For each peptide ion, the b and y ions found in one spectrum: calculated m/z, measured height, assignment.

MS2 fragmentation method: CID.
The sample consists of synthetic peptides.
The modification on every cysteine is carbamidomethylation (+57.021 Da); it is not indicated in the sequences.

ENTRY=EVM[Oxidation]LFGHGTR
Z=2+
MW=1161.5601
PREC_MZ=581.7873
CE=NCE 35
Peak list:
333.188/29 = y3
376.154/14 = b3
467.732/67 = y8++
470.247/24 = y4
489.238/10 = b4
517.266/19 = y9++
527.268/100 = y5
636.306/10 = b5
674.337/76 = y6
693.328/5 = b6
787.421/43 = y7
830.387/10 = b7
887.408/10 = b8
934.456/19 = y8

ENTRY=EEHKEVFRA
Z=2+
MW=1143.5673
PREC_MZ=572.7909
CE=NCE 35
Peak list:
393.224/13 = y3
396.151/9 = b3
443.748/100 = y7++
492.293/22 = y4
508.270/9 = y8++
524.246/9 = b4
528.267/30 = b8++
621.336/39 = y5
749.430/30 = y6

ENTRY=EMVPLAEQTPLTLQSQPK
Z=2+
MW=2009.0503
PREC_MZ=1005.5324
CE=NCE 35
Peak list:
459.256/2 = y4
570.296/2 = b5
587.315/4 = y5
641.333/6 = b6
700.399/4 = y6
770.375/2 = b7
801.446/4 = y7
825.957/100 = y15++
875.491/11 = y16++
898.434/5 = b8
914.531/1 = y8
1011.583/15 = y9
1112.631/11 = y10
1209.618/2 = b11
1240.690/4 = y11
1369.732/10 = y12
1423.750/2 = b13
1440.769/6 = y13
1650.906/3 = y15
1749.974/1 = y16
1766.899/4 = b16

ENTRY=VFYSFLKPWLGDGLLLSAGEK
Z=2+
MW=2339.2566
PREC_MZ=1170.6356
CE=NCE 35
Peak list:
404.214/1 = y4
491.246/5 = y5
604.330/3 = y6
644.308/3 = b5
717.414/3 = y7
757.392/8 = b6
792.443/2 = y15++
848.985/1 = y16++
885.487/3 = b7
887.520/26 = y9
922.519/1 = y17++
966.035/3 = y18++
982.540/1 = b8
1002.547/2 = y10
1047.567/4 = y19++
1059.568/12 = y11
1121.101/1 = y20++
1172.652/2 = y12
1281.703/5 = b10
1358.731/3 = y13
1453.751/15 = b12
1455.784/100 = y14
1583.879/15 = y15
1623.857/2 = b14
1696.963/5 = y16
1736.941/3 = b15
1850.025/4 = b16
1937.057/1 = b17